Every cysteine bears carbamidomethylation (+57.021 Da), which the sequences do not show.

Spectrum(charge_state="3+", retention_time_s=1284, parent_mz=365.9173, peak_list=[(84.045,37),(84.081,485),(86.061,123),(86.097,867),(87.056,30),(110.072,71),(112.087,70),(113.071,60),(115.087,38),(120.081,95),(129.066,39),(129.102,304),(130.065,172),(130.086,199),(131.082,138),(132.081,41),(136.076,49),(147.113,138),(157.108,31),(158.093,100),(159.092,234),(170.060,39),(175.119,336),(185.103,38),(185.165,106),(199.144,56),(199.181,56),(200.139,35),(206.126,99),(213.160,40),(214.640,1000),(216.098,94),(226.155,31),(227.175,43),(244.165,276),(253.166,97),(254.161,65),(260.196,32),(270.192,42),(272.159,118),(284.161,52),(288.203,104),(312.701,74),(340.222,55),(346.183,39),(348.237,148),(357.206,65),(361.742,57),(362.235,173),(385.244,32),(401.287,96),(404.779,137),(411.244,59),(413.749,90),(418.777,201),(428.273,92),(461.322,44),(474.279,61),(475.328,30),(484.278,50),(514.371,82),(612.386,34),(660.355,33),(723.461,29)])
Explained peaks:
y1 +K: 147.113
y2 +L: 260.196
b2++ +RR: 157.108
b5++ +LPT: 312.701
b6 +V: 723.461
b6++: 362.235
b7++ +L: 418.777
y1-H2O: 129.102
y1-NH3: 130.086
immonium K-NH3: 84.081
immonium L/I: 86.097
immonium R-NH3: 112.087
Putative IDs:
1. RRLPTVLLK (confidence 99%)
Mass error: +1.2 ppm
Explained intensity: 34%
Bond coverage: 5 of 8
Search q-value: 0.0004
Species: Homo sapiens
Measured neutral mass: 1094.730 Da
Order taken from the database: L3-T5

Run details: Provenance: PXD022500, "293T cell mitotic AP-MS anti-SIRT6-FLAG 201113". The sample material stems from Homo sapiens. Peptides were produced with trypsin as the protease. Acquisition details: instrument Q Exactive HF, fragmentation HCD.